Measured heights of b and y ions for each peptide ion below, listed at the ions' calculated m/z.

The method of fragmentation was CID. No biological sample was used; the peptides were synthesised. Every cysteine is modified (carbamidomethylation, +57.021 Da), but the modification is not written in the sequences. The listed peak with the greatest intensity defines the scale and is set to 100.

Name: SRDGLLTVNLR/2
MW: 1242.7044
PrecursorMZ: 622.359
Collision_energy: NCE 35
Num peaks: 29
175.119 4 y1
244.140 20 b2
265.140 1 b5²⁺
288.203 9 y2
301.685 2 y5²⁺
358.227 2 y6²⁺
359.167 45 b3
372.206 2 b7²⁺
402.246 18 y3
416.189 4 b4
421.740 1 b8²⁺
443.279 2 y8²⁺
478.762 2 b9²⁺
500.793 2 y9²⁺
501.314 25 y4
529.273 16 b5
535.304 10 b10²⁺
578.844 8 y10²⁺
602.362 64 y5
642.357 26 b6
715.446 76 y6
743.405 21 b7
828.530 14 y7
842.473 30 b8
885.552 100 y8
956.516 41 b9
1000.579 80 y9
1069.600 27 b10
1156.680 1 y10

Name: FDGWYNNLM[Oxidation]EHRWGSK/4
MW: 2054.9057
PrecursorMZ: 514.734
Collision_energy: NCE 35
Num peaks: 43
146.087 1 y3²⁺
147.113 1 y1
211.787 1 y5³⁺
234.145 2 y2
239.126 1 y4²⁺
257.473 1 y6³⁺
263.103 10 b2
291.166 1 y3
300.488 1 y7³⁺
317.177 1 y5²⁺
320.124 1 b3
385.706 3 y6²⁺
387.194 2 y9³⁺
425.208 2 y10³⁺
450.228 3 y7²⁺
463.223 5 y11³⁺
477.246 4 y4
506.203 100 b4
523.745 5 y8²⁺
527.230 1 b12³⁺
579.604 3 y13³⁺
580.287 11 y9²⁺
589.256 1 b13³⁺
608.263 2 b14³⁺
633.347 2 y5
636.953 27 y15³⁺
637.274 27 b15³⁺
637.309 27 y10²⁺
669.267 2 b5
694.330 12 y11²⁺
712.290 1 b11²⁺
770.406 1 y6
775.862 18 y12²⁺
783.310 1 b6
790.341 1 b12²⁺
883.381 2 b13²⁺
897.353 1 b7
897.412 1 y14²⁺
899.448 1 y7
954.926 1 y15²⁺
955.407 1 b15²⁺
1010.437 1 b8
1286.515 1 b10

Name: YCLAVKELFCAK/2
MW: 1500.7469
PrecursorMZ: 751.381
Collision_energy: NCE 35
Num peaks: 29
218.150 7 y2
324.101 29 b2
378.181 15 y3
432.718 1 b7²⁺
437.185 26 b3
448.239 2 y7²⁺
489.260 2 b8²⁺
497.773 2 y8²⁺
508.222 25 b4
525.249 29 y4
533.292 4 y9²⁺
589.834 19 y10²⁺
607.291 18 b5
638.333 28 y5
642.809 1 b10²⁺
669.849 28 y11²⁺
678.328 6 b11²⁺
735.386 5 b6
767.376 44 y6
864.428 14 b7
895.471 100 y7
977.512 17 b8
994.539 56 y8
1065.576 66 y9
1124.581 10 b9
1178.660 43 y10
1284.612 11 b10
1338.691 1 y11
1355.649 10 b11

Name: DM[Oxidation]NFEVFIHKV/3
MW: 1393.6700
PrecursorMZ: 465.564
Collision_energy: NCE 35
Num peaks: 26
192.124 1 y3²⁺
246.181 17 y2
248.666 9 y4²⁺
263.070 16 b2
322.200 29 y5²⁺
371.734 45 y6²⁺
377.113 5 b3
383.240 26 y3
436.255 18 y7²⁺
496.324 29 y4
509.790 27 y8²⁺
524.181 10 b4
566.811 100 y9²⁺
575.255 7 b9²⁺
639.303 10 b10²⁺
640.329 10 y10²⁺
643.393 32 y5
653.224 24 b5
742.461 9 y6
752.292 13 b6
871.504 5 y7
899.360 5 b7
1012.444 1 b8
1018.572 1 y8
1132.615 1 y9
1149.503 1 b9

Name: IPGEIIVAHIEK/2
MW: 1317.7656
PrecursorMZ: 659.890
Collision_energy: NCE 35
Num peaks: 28
211.144 1 b2
268.166 1 b3
276.155 2 y2
389.239 4 y3
397.208 14 b4
405.248 1 y7²⁺
461.790 1 y8²⁺
465.774 3 b9²⁺
510.292 10 b5
522.316 2 b10²⁺
526.298 9 y4
526.311 9 y9²⁺
554.822 8 y10²⁺
586.837 11 b11²⁺
597.336 13 y5
603.348 100 y11²⁺
623.376 7 b6
696.404 17 y6
722.445 4 b7
793.482 3 b8
809.488 23 y7
922.572 16 y8
930.541 7 b9
1043.625 6 b10
1051.615 2 y9
1108.636 15 y10
1172.667 4 b11
1205.689 3 y11

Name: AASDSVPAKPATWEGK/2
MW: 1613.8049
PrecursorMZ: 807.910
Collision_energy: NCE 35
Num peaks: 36
230.114 1 b3
333.177 1 y3
345.140 2 b4
414.217 2 b9²⁺
432.173 2 b5
494.267 1 y9²⁺
519.256 2 y4
531.241 4 b6
542.793 8 y10²⁺
548.785 1 b12²⁺
592.327 1 y11²⁺
620.304 2 y5
628.294 1 b7
635.843 10 y12²⁺
691.341 1 y6
693.357 3 y13²⁺
699.331 1 b8
706.346 1 b14²⁺
734.857 1 b15²⁺
736.873 7 y14²⁺
772.391 1 y15²⁺
788.394 21 y7
827.426 1 b9
916.489 4 y8
924.479 1 b10
987.526 3 y9
995.516 1 b11
1084.579 100 y10
1096.563 1 b12
1183.647 3 y11
1270.679 2 y12
1282.643 1 b13
1385.706 1 y13
1411.685 5 b14
1468.707 1 b15
1472.738 1 y14

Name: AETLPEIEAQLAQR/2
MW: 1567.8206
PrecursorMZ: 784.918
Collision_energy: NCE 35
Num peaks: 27
302.135 8 b3
303.178 6 y2
374.215 9 y3
415.219 9 b4
487.299 11 y4
512.271 1 b5
529.285 1 y9²⁺
577.812 43 y10²⁺
615.357 8 y5
634.354 11 y11²⁺
641.314 2 b6
684.878 7 y12²⁺
686.394 13 y6
749.399 3 y13²⁺
754.398 12 b7
815.437 21 y7
883.441 3 b8
928.521 7 y8
954.478 4 b9
1057.564 3 y9
1082.536 6 b10
1154.616 100 y10
1195.620 7 b11
1266.658 6 b12
1267.700 4 y11
1368.748 1 y12
1394.716 4 b13

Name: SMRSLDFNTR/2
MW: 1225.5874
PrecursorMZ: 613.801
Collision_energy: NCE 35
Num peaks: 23
175.119 1 y1
219.080 1 b2
276.167 1 y2
288.152 1 b5²⁺
375.181 6 b3
383.198 1 y6²⁺
390.210 2 y3
419.200 1 b7²⁺
462.213 2 b4
476.221 1 b8²⁺
504.765 3 y8²⁺
526.745 1 b9²⁺
537.278 99 y4
570.285 2 y9²⁺
575.297 5 b5
652.305 9 y5
690.324 100 b6
765.389 6 y6
837.392 5 b7
852.421 19 y7
951.435 7 b8
1008.522 2 y8
1052.483 5 b9

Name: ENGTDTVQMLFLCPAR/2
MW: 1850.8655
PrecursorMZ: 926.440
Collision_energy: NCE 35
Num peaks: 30
301.114 1 b3
343.209 30 y3
402.162 1 b4
503.239 89 y4
504.262 19 y8²⁺
517.189 2 b5
568.291 1 y9²⁺
616.324 53 y5
618.237 3 b6
668.349 1 y11²⁺
717.305 6 b7
763.392 100 y6
776.387 4 y13²⁺
804.897 4 y14²⁺
845.364 6 b8
876.476 38 y7
976.404 9 b9
1007.516 34 y8
1089.488 25 b10
1135.575 69 y9
1234.644 16 y10
1236.557 15 b11
1335.691 12 y11
1349.641 28 b12
1450.718 8 y12
1509.671 17 b13
1551.766 1 y13
1606.724 1 b14
1608.787 1 y14
1677.761 3 b15

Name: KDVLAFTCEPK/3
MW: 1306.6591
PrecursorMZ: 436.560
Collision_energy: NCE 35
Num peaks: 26
147.113 11 y1
172.102 2 b3²⁺
187.108 9 y3²⁺
244.129 97 b2
244.166 97 y2
264.163 15 b5²⁺
267.123 7 y4²⁺
317.647 50 y5²⁺
337.697 30 b6²⁺
343.198 11 b3
373.208 10 y3
388.221 55 b7²⁺
391.181 95 y6²⁺
426.700 12 y7²⁺
456.282 35 b4
468.236 6 b8²⁺
483.242 3 y8²⁺
527.319 100 b5
533.239 88 y4
581.284 67 b10²⁺
590.289 6 y10²⁺
634.286 59 y5
674.387 48 b6
775.435 4 b7
781.355 12 y6
852.392 4 y7

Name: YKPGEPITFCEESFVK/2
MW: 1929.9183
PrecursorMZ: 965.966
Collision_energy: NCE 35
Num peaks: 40
292.166 1 b2
389.218 1 b3
393.250 1 y3
446.240 1 b4
480.282 3 y4
517.271 1 b9²⁺
523.237 1 y8²⁺
575.282 3 b5
597.287 1 b10²⁺
609.324 2 y5
630.302 1 y10²⁺
661.808 1 b11²⁺
672.335 1 b6
678.829 5 y11²⁺
726.329 1 b12²⁺
738.367 2 y6
743.350 2 y12²⁺
769.845 1 b13²⁺
771.861 1 y13²⁺
785.419 2 b7
820.387 100 y14²⁺
843.379 1 b14²⁺
884.435 2 y15²⁺
886.467 1 b8
892.914 2 b15²⁺
898.398 5 y7
1033.535 1 b9
1045.466 5 y8
1146.514 7 y9
1193.566 1 b10
1259.598 1 y10
1322.609 1 b11
1356.650 31 y11
1451.651 2 b12
1485.693 1 y12
1538.683 1 b13
1542.714 1 y13
1639.767 16 y14
1685.752 1 b14
1784.820 1 b15

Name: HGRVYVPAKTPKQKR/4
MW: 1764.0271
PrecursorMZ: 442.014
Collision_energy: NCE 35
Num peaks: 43
175.119 18 y1
176.098 2 b3²⁺
187.127 1 y4³⁺
205.112 1 b5³⁺
216.140 1 y3²⁺
225.632 2 b4²⁺
280.187 4 y4²⁺
294.164 3 b8³⁺
295.859 1 y7³⁺
303.214 4 y2
307.164 10 b5²⁺
328.714 62 y5²⁺
336.863 5 b9³⁺
351.189 16 b3
351.889 25 y9³⁺
356.698 57 b6²⁺
370.545 42 b10³⁺
379.238 28 y6²⁺
402.896 4 b11³⁺
405.224 8 b7²⁺
431.272 100 y3
440.743 1 b8²⁺
450.257 2 b4
472.289 2 y12³⁺
478.804 4 y8²⁺
488.281 4 b13³⁺
504.791 61 b9²⁺
524.323 33 y13³⁺
527.330 81 y9²⁺
530.979 63 b14³⁺
543.330 33 y14³⁺
555.314 31 b10²⁺
559.367 6 y4
613.320 10 b5
656.420 70 y5
658.396 8 y11²⁺
667.888 6 b12²⁺
707.930 1 y12²⁺
712.389 30 b6
731.917 3 b13²⁺
757.468 5 y6
880.479 9 b8
1008.574 1 b9